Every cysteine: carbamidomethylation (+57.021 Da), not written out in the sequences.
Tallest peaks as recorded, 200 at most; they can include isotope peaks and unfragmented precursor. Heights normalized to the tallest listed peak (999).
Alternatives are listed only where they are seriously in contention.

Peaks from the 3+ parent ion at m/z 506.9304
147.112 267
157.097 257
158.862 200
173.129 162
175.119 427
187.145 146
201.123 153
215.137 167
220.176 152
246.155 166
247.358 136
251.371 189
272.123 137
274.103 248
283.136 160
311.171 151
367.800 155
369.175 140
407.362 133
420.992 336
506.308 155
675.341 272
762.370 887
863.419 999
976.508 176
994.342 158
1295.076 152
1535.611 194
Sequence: GVDASLITSSENVAR
Confidence in the match: confident
Modified residues: none
Matched intensity: 61%
Bond coverage: 8 of 14
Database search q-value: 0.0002
Protein match: CUE domain-containing protein (CELE_Y71F9AL.9, Q9N4I3)
Species: Caenorhabditis elegans
Explained peaks: b2 157.097, internal SL-CO 173.129, y1 175.119, internal IT-CO 187.145, internal SL 201.123, internal IT 215.137, y2 246.155, b3 272.123, internal DAS 274.103, y6 675.341, y7 762.370, y8 863.419, y9 976.508

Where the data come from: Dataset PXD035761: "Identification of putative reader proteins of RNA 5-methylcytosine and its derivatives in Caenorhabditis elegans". organism=Caenorhabditis elegans. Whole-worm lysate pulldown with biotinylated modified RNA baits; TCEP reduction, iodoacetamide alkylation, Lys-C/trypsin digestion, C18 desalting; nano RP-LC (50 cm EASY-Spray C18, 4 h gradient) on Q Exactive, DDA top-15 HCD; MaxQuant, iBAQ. Conditions of this sample: material: whole worm lysate, RNA bait pulldown; time: gravid adult; medium: NGM plates with E. coli HB101. The peptides result from digestion with trypsin. The instrument used was Q Exactive. Processing: isotope clusters collapsed and converted to charge 1; other peaks left as measured.